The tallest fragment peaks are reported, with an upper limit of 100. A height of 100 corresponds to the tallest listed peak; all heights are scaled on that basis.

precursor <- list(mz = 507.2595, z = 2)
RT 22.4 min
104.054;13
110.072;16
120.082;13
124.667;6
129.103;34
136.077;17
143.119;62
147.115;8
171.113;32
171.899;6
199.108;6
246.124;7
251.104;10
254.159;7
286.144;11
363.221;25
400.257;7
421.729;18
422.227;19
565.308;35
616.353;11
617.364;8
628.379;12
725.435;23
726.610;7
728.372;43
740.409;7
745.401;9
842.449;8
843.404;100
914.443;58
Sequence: VADYYNRL
Match confidence: 0.98
Mass error: +6.6 ppm
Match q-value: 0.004
Measured neutral mass: 1012.504 Da
Cleavage: one end was not made by the enzyme
Order not fixed by the main ion series: Y5-L8
Interpreted peaks: immonium Y 136.077, a2 143.119, b2 171.113, b3 286.144, y4 565.308, y5 728.372, y6 843.404, y7 914.443

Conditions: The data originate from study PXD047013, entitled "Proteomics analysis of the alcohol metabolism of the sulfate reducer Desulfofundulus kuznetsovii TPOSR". Species: Desulfofundulus sp. TPOSR. Sample conditions: strain: TPOSR (DSM 110707); genome: GCF_011393055.1; material: cells; treatment: methanol (20 mM) as electron donor; time: mid-exponential phase. Enzyme: trypsin. Instrument: Orbitrap Exploris 480 (fragmentation by HCD).